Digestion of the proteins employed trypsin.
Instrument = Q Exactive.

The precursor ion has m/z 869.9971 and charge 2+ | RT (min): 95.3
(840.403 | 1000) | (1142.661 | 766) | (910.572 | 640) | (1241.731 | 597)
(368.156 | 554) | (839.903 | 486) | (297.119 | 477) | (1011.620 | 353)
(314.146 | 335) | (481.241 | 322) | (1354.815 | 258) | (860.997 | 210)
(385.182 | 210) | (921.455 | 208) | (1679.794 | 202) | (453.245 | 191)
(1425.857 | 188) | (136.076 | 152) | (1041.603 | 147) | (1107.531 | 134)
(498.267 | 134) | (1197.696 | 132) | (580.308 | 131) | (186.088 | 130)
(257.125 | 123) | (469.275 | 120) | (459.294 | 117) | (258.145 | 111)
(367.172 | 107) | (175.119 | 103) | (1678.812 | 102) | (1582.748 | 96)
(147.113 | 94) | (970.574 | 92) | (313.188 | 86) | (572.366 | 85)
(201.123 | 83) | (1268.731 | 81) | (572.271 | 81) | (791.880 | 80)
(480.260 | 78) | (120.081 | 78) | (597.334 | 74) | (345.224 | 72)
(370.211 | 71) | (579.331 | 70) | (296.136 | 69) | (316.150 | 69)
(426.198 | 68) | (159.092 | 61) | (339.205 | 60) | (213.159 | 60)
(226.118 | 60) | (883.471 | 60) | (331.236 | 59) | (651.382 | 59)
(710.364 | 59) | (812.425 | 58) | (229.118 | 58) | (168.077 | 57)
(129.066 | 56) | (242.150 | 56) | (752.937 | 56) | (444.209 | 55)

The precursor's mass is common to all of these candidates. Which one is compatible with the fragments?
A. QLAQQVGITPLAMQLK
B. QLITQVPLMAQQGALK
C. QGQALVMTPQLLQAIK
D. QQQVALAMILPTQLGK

Answer: C
Matched b and y ion counts: 3 for A, 3 for B, 14 for C and 4 for D.

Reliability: 99%
Interpreted peaks: y1 147.11 | b2-H2O 168.08 | b2 186.09 | LV internal 213.16 | PQ internal 226.12 | QL internal 242.15 | GQA internal 257.13 | b3-H2O 296.14 | b3-NH3 297.12 | QAL internal 313.19 | b3 314.15 | y3 331.24 | PQL internal 339.21 | b4-H2O 367.17 | b4-NH3 368.16 | GQAL internal 370.21 | b4 385.18 | y4 459.29 | b5-H2O 480.26 | b5-NH3 481.24 | b5 498.27 | b6-NH3 580.31 | b6 597.33 | PQLLQA internal 651.38 | b7-H2O 710.36 | prec-H2O^2 861.00 | y8 910.57 | y9 1011.62 | y10 1142.66 | y11 1241.73 | y12 1354.82 | y13 1425.86